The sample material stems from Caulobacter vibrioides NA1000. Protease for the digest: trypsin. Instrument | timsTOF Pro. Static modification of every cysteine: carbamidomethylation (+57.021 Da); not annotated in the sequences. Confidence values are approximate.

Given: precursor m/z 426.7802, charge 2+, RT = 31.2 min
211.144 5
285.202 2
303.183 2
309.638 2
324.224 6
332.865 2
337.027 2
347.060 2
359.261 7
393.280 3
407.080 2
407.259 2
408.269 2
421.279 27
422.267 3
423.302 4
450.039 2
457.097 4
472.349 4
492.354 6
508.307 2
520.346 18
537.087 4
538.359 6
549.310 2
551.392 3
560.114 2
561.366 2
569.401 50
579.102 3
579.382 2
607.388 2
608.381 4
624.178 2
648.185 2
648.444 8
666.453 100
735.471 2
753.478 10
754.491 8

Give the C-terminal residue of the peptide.
K (lysine).

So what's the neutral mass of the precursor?
From (m/z − 1.00728) × 2 we get 851.546 Da.

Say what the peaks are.
359.26	y3 +LVK
472.35	y4 +L
569.40	y5 +P
285.20	y5++
666.45	y6 +P
753.48	y7 +S
607.39	b6
735.47	y7-H2O
579.38	a6
211.14	PL internal
421.28	PPLL internal
520.35	PPLLV internal

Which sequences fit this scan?
VSPPLLVK
How sure: 99%
Also possible: nothing close

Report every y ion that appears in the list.
y3, y4, y5, y6 and y7.